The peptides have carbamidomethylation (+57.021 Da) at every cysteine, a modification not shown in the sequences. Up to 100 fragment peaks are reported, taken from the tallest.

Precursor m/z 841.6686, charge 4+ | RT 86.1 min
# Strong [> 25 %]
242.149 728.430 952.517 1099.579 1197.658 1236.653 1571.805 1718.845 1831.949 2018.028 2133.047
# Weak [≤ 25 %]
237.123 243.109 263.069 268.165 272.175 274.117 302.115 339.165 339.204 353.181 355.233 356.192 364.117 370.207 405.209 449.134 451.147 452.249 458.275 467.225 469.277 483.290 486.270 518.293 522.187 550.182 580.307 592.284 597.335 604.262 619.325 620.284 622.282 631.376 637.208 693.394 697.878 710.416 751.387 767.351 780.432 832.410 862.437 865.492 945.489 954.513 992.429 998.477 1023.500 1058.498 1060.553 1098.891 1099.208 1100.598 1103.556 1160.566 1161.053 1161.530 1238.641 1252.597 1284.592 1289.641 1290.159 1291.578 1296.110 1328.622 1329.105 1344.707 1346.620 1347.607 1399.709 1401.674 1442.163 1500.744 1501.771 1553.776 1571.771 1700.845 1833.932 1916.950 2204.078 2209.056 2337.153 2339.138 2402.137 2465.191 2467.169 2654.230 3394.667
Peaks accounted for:
1718.845,y14
242.149,b2
1831.949,y15
728.430,y6
1236.653,y10
2018.028,y16
2133.047,y17
1571.805,y13
1099.579,y9
952.517,y8
1500.744,y12
1399.709,y11
2204.078,y18
2654.230,y22
710.416,b6
356.192,int. IQN
865.492,y7
1160.566,b10
580.307,b5-NH3
518.293,y4
597.335,b5
355.233,b3
1346.620,b12
693.394,b6-NH3
405.209,y3
1700.845,y14-H2O
2402.137,y20-CH4SO
243.109,int. QN
1553.776,y13-H2O
469.277,int. IQNL
302.115,int. DW
451.147,int. STM[Oxidation]D
483.290,b4
1328.622,b12-H2O
449.134,int. M[Oxidation]DAD
364.117,int. TM[Oxidation]D
263.069,int. M[Oxidation]D
370.207,int. QIQ
780.432,b7-NH3
274.117,int. DW-CO
631.376,y5
Match: LQIQNLSTM[Oxidation]DADWLFATYHFSHPILTER
Confidence: 99%
Modifications: oxidation on M9
Theoretical neutral mass: 3362.6394 Da
Precursor mass error: +1.8 ppm
Organism: Sordaria macrospora
Precursor neutral mass: 3362.645 Da

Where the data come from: organism=Sordaria macrospora. Sample details: strain: R19027 (wild type); genotype: wild type; genome: PRJNA391581; material: mycelium; time: 7 days; medium: BMM liquid medium; method: trypsin digestion, pH 8. Digestion: trypsin.